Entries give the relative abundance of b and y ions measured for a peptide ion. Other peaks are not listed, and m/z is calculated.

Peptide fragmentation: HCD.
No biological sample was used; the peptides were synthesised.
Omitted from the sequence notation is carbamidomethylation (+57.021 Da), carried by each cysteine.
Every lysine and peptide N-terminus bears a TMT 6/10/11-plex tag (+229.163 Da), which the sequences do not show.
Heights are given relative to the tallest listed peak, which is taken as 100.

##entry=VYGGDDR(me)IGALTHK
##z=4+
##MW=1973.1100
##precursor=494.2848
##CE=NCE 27
257.1710	36 (y2^2+)
307.6948	12 (y3^2+)
329.2386	2 (b1)
364.2368	1 (y4^2+)
376.2757	26 (y1)
380.2468	8 (y8^3+)
418.5891	100 (y9^3+)
428.2661	3 (y6^2+)
484.8082	3 (y7^2+)
492.3019	1 (b2)
503.7614	2 (b7^2+)
513.3347	20 (y2)
533.6212	5 (b13^3+)
549.3002	4 (y13^3+)
588.8141	1 (b9^2+)
606.3448	7 (b4)
614.3823	4 (y3)
624.3327	19 (b10^2+)
680.8748	25 (b11^2+)
721.3718	40 (b5)
731.3986	27 (b12^2+)
823.4466	3 (y13^2+)
836.3987	3 (b6)

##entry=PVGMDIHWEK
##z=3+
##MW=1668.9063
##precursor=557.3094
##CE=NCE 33
346.2025	2 (y3^2+)
376.2757	29 (y1)
414.7319	59 (y4^2+)
426.2914	5 (b2)
471.2740	43 (y5^2+)
483.3128	4 (b3)
490.2653	37 (b7^2+)
505.3183	57 (y2)
583.3049	7 (b8^2+)
614.3533	5 (b4)
622.8184	2 (y8^2+)
647.8262	4 (b9^2+)
691.3976	96 (y3)
729.3802	100 (b5)
828.4565	7 (y4)
842.4644	50 (b6)
979.5233	4 (b7)

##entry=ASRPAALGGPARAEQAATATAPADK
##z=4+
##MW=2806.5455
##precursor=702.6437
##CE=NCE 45
272.6739	10 (b3^2+)
301.2073	11 (b1)
330.1999	15 (y4^2+)
376.2757	87 (y1)
388.2393	4 (b2)
392.2374	2 (b6^2+)
445.6000	2 (b12^3+)
448.7794	4 (b7^2+)
477.2901	2 (b8^2+)
491.3027	36 (y2)
505.8009	19 (b9^2+)
512.2932	7 (b14^3+)
544.3405	10 (b3)
554.3273	2 (b10^2+)
554.9794	8 (b15^3+)
562.3398	50 (y3)
573.3218	4 (y10^2+)
578.6584	5 (b16^3+)
589.8458	8 (b11^2+)
602.3375	12 (b17^3+)
636.0201	14 (b18^3+)
659.3926	100 (y4)
659.6991	4 (b19^3+)
667.8964	5 (b12^2+)
693.3817	4 (b20^3+)
730.4297	14 (y5)
767.9362	13 (b14^2+)
811.4330	2 (b24^3+)
815.4415	3 (y14^2+)
831.4774	7 (y6)
831.9655	4 (b15^2+)
867.4841	9 (b16^2+)
902.5145	5 (y7)
903.0026	7 (b17^2+)
953.5264	14 (b18^2+)
956.5079	3 (y18^2+)
989.0450	4 (b19^2+)
1003.5621	5 (y8)
1010.5944	4 (b9)
1039.5688	7 (b20^2+)

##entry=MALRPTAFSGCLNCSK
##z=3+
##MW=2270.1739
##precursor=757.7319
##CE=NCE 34
312.1729	9 (y3^2+)
351.2201	26 (b4^2+)
361.2107	20 (b1)
369.1943	5 (y4^2+)
376.2757	44 (y1)
432.2478	17 (b2)
450.2704	3 (b6^2+)
463.3078	65 (y2)
485.7889	7 (b7^2+)
545.3318	29 (b3)
559.3231	9 (b8^2+)
602.8391	13 (b9^2+)
623.3384	69 (y3)
631.3499	9 (b10^2+)
651.3126	4 (y9^2+)
701.4330	12 (b4)
711.3652	73 (b11^2+)
737.3813	100 (y4)
767.9072	29 (b12^2+)
785.8814	6 (y12^2+)
824.9287	47 (b13^2+)
850.4654	26 (y5)
863.9319	4 (y13^2+)
904.9440	17 (b14^2+)
920.4740	9 (y14^2+)
948.4600	9 (b15^2+)
955.9926	27 (y15^2+)
970.5706	4 (b7)
1010.4960	7 (y6)
1067.5176	16 (y7)
1117.6389	4 (b8)
1154.5496	16 (y8)
1261.6925	5 (b10)
1301.6179	6 (y9)
1421.7231	8 (b11)
1570.7555	10 (y12)
1648.8501	4 (b13)

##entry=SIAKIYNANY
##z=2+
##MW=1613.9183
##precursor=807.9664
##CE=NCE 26
296.1241	4 (y2)
317.2022	8 (b1)
367.1612	2 (y3)
430.2863	11 (b2)
481.2041	2 (y4)
486.3363	18 (b5^2+)
501.3234	8 (b3)
567.8680	26 (b6^2+)
624.8895	53 (b7^2+)
644.2675	3 (y5)
660.4080	62 (b8^2+)
717.4294	100 (b9^2+)
858.5813	12 (b4)
971.6653	11 (b5)
1114.6094	7 (y7)
1134.7288	9 (b6)
1185.6465	11 (y8)
1248.7716	3 (b7)
1298.7306	7 (y9)
1319.8087	4 (b8)

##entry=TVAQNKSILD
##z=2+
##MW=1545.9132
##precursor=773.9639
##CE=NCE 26
331.2179	9 (b1)
430.2863	13 (b2)
501.3234	7 (b3)
550.8450	13 (b6^2+)
594.3611	16 (b7^2+)
629.3820	6 (b4)
650.9031	68 (b8^2+)
707.4451	100 (b9^2+)
743.4249	5 (b5)
804.5028	4 (y5)
918.5458	8 (y6)
1046.6044	8 (y7)
1117.6415	13 (y8)
1216.7098	10 (y9)

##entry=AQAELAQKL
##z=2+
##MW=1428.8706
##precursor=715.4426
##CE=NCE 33
301.2073	60 (b1)
401.2734	7 (y5^2+)
429.2659	47 (b2)
489.3598	29 (y2)
500.3030	25 (b3)
501.3133	4 (y7^2+)
617.4184	35 (y3)
629.3456	56 (b4)
649.8953	100 (b8^2+)
688.4555	43 (y4)
742.4297	41 (b5)
801.5396	36 (y5)
813.4668	31 (b6)
930.5822	23 (y6)
941.5254	21 (b7)
1001.6193	27 (y7)
1129.6779	27 (y8)

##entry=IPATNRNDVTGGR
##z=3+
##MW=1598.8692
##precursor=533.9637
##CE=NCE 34
175.1190	17 (y1)
343.2543	100 (b1)
390.2096	17 (y4)
441.7716	17 (b6^2+)
489.2780	50 (y5)
556.3065	83 (b8^2+)
629.3184	100 (y12^2+)

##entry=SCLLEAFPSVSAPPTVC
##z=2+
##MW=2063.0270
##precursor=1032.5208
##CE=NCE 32
179.0485	4 (y1)
278.1169	3 (y2)
476.2173	8 (y4)
477.2329	3 (b2)
573.2701	100 (y5)
590.3170	4 (b3)
644.3073	3 (y6)
703.4010	8 (b4)
832.4436	15 (b5)
903.4807	31 (b6)
1014.4924	2 (y10)
1050.5492	39 (b7)
1234.6339	2 (b9)
1333.7024	3 (b10)
1420.7344	5 (b11)
1491.7715	4 (b12)

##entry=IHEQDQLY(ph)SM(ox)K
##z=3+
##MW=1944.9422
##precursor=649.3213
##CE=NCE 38
240.6602	10 (b2^2+)
262.1592	1 (y2^2+)
305.1815	16 (b3^2+)
305.6752	11 (y3^2+)
343.2543	26 (b1)
369.2108	34 (b4^2+)
376.2757	51 (y1)
426.7243	100 (b5^2+)
480.3132	45 (b2)
483.7321	3 (y5^2+)
490.7536	79 (b6^2+)
523.3112	15 (y2)
609.3558	32 (b3)
610.3431	51 (y3)
668.8104	2 (b8^2+)
669.3041	3 (y8^2+)
737.4144	10 (b4)
852.4413	31 (b5)
966.4569	4 (y5)
980.4999	11 (b6)
1093.5840	2 (b7)

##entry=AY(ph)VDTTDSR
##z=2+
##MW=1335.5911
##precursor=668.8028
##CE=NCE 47
175.1190	30 (y1)
262.1510	100 (y2)
301.2073	24 (b1)
377.1779	3 (y3)
478.2256	2 (y4)
544.2370	20 (b2)
579.2733	13 (y5)
643.3054	6 (b3)
758.3323	13 (b4)

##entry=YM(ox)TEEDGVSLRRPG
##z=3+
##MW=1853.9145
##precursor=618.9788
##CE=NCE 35
173.0921	5 (y2)
299.6928	2 (y5^2+)
329.1932	4 (y3)
343.2088	2 (y6^2+)
392.7430	2 (y7^2+)
393.2336	7 (b1)
421.2538	100 (y8^2+)
478.7672	12 (y9^2+)
540.2689	7 (b2)
543.2885	8 (y10^2+)
607.8098	9 (y11^2+)
641.3166	3 (b3)
658.3337	3 (y12^2+)
685.4104	2 (y6)
731.8514	3 (y13^2+)
770.3592	3 (b4)
899.4018	2 (b5)
1014.4288	6 (b6)
1071.4502	4 (b7)

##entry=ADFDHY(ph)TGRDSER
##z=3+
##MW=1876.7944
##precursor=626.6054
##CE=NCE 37
175.1190	49 (y1)
301.2073	8 (b1)
304.1616	4 (y2)
331.6645	4 (y5^2+)
360.1752	13 (y6^2+)
391.1936	39 (y3)
408.1979	20 (b5^2+)
410.6990	21 (y7^2+)
416.2343	33 (b2)
506.2205	9 (y4)
529.7127	11 (b6^2+)
532.2139	5 (y8^2+)
563.3027	6 (b3)
600.7433	81 (y9^2+)
658.2568	4 (y10^2+)
678.3297	100 (b4)
686.7979	7 (b9^2+)
731.7910	14 (y11^2+)
744.3113	14 (b10^2+)
815.3885	7 (b5)
820.3907	7 (y7)
852.3486	16 (b12^2+)
1058.4182	4 (b6)
1063.4204	4 (y8)

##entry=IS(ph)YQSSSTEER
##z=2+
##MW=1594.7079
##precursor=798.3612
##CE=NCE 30
175.1190	64 (y1)
304.1616	100 (y2)
343.2543	59 (b1)
433.2041	5 (y3)
510.2526	16 (b2)
534.2518	6 (y4)
621.2839	10 (y5)
673.3160	3 (b3)
708.3159	15 (y6)
795.3479	28 (y7)
801.3745	12 (b4)
923.4065	18 (y8)
1086.4698	48 (y9)
1253.4681	6 (y10)
1292.5609	7 (b9)
1421.6035	7 (b10)